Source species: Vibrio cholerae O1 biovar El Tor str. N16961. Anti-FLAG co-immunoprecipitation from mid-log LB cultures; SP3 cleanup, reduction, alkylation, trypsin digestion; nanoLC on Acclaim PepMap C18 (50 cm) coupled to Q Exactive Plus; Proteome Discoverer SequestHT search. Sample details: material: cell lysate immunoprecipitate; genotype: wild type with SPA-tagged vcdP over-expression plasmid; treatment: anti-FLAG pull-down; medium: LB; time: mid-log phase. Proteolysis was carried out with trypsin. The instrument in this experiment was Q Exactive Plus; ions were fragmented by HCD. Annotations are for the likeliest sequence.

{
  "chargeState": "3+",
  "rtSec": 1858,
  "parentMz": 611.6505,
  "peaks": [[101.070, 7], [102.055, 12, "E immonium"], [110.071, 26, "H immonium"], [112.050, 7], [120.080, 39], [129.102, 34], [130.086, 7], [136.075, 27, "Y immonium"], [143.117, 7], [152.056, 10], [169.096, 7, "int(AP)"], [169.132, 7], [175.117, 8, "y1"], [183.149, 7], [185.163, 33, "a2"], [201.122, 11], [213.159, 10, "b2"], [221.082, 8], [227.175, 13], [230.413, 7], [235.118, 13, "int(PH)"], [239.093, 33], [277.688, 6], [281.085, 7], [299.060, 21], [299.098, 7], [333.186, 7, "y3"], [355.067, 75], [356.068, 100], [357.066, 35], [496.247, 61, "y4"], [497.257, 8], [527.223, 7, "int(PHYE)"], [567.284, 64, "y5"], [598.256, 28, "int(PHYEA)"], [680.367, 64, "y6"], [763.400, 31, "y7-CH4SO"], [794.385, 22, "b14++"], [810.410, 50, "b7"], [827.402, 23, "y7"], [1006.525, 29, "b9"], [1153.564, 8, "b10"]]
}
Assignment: LVPHYEAPVM[Oxidation]LAYSAR
Confidence: 0.99
Other candidates: none
Calculated mass: 1831.9291 Da | Precursor mass error: +0.3 ppm | Residues whose order the peaks leave open: L1-V2, P3-A7, P8-V9